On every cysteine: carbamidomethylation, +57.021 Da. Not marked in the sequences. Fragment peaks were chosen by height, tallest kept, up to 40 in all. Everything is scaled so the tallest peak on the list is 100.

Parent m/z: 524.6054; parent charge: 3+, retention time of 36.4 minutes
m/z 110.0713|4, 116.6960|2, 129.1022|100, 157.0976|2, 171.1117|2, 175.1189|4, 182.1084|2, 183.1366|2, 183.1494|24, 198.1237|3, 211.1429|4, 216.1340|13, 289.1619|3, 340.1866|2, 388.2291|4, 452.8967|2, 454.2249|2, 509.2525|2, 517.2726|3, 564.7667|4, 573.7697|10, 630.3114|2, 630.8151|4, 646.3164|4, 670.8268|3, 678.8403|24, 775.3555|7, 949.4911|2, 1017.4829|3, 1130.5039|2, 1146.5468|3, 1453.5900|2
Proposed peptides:
  SKPIENKEEEVNR (prob. 0.99)
Modified residues: none | Formula: C65H110N20O25 | Calculated monoisotopic mass: 1570.7951 Da | Backbone bonds with an ion: 10 of 12 | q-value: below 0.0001 | From protein: RRM domain-containing protein (TRIADDRAFT_53556, B3RPI6) | Position in protein: 360-372 | Order taken from the database: S1-K2, N6-K7
Fragment assignments:
157.0976  b3²⁺
175.1189  y1
198.1237  b2-H2O
216.1340  b2
289.1619  y2
340.1866  internal PIE
388.2291  y3
452.8967  y11³⁺
509.2525  y8²⁺
517.2726  y4
564.7667  y9-H2O²⁺
573.7697  y9²⁺
630.3114  y10²⁺
646.3164  y5
678.8403  y11²⁺
775.3555  y6
1017.4829  y8
1146.5468  y9

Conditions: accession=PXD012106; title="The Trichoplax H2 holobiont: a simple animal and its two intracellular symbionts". Sample species: Trichoplax sp. H2. The sample: material: whole animals. The digesting enzyme was trypsin. Which instrument and fragmentation? Q Exactive and HCD.